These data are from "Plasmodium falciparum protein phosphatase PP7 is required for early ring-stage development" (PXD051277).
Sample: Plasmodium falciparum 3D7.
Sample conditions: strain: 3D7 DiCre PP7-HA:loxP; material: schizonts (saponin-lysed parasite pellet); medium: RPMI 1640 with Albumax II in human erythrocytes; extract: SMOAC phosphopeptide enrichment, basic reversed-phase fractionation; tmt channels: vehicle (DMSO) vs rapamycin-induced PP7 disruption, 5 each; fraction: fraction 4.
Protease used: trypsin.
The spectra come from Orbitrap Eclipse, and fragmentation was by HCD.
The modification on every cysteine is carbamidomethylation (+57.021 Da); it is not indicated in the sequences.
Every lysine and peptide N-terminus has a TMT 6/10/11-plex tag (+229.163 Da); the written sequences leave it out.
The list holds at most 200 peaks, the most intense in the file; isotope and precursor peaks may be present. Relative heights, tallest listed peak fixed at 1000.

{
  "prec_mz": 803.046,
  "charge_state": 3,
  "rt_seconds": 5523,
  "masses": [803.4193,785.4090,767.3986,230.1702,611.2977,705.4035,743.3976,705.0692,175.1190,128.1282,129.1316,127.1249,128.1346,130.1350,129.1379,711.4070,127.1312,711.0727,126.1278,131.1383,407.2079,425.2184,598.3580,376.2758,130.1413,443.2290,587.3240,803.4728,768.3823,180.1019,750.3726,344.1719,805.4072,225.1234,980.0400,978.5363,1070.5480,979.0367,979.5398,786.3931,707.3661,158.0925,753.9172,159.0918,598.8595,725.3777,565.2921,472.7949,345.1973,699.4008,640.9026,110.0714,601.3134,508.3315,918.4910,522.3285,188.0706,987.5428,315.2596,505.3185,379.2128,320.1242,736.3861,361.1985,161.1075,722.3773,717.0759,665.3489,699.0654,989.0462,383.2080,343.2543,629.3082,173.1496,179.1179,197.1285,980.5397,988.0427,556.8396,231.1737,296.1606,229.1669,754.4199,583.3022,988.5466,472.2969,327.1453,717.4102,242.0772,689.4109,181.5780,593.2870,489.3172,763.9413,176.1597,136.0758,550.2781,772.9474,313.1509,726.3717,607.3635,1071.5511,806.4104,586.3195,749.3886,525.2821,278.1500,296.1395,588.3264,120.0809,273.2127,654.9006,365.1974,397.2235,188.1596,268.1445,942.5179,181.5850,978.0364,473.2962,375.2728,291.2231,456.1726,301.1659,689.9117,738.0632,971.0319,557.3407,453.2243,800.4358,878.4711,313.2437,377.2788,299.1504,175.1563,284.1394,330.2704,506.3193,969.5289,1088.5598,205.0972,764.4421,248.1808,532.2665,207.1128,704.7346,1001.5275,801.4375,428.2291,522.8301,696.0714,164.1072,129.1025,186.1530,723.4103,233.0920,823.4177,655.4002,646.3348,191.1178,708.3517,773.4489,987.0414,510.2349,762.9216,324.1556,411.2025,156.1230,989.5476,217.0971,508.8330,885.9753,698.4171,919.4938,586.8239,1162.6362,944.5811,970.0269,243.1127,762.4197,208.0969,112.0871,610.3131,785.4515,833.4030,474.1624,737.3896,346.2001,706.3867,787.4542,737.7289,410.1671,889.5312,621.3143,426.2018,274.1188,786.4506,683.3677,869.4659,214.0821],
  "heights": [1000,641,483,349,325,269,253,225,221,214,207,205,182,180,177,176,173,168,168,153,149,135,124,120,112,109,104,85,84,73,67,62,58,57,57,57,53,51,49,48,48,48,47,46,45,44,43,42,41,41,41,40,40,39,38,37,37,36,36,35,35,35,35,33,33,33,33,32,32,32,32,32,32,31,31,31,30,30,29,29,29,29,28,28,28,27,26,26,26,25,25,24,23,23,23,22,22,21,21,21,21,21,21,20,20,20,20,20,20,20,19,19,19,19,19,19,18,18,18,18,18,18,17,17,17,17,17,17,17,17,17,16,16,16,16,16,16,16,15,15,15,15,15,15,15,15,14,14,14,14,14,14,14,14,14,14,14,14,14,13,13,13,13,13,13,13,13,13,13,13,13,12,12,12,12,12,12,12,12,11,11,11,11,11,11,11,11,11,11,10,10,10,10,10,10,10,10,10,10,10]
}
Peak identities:
mz,ion
376.28,y1 +K
505.32,y2 +E
665.35,y3 +C
736.39,y4 +A
343.25,b1 +I
472.30,b2 +E
587.32,b3 +D
944.58,b4 +K
472.79,b4²⁺
522.33,b5²⁺ +V
805.41,y5-H3PO4
918.49,y6-H3PO4
556.84,b6-H3PO4²⁺
315.26,a1
230.17,tag ion
126.13,reporter
127.12,reporter
127.13,reporter
128.13,reporter
128.13,reporter
129.13,reporter
129.14,reporter
130.14,reporter
130.14,reporter
131.14,reporter
231.17,tag ion M+1
377.28,y1 M+1
473.30,b4²⁺ M+1
506.32,y2 M+1
522.83,b5²⁺ M+1
557.34,b6-H3PO4²⁺ M+1
588.33,b3 M+1
737.39,y4 M+1
806.41,y5-H3PO4 M+1
919.49,y6-H3PO4 M+1
Top candidate: IEDKVS[Phospho]T[Phospho]IS[Phospho]ACEK, probability 0.90
PTMs: phosphorylation on S6, phosphorylation on T7 and phosphorylation on S9 | Molecular formula: C85[13C]12H169N19[15N]3O39P3S | Share of listed intensity explained: 27% | Species: Plasmodium falciparum | Observed mass: 2406.116 Da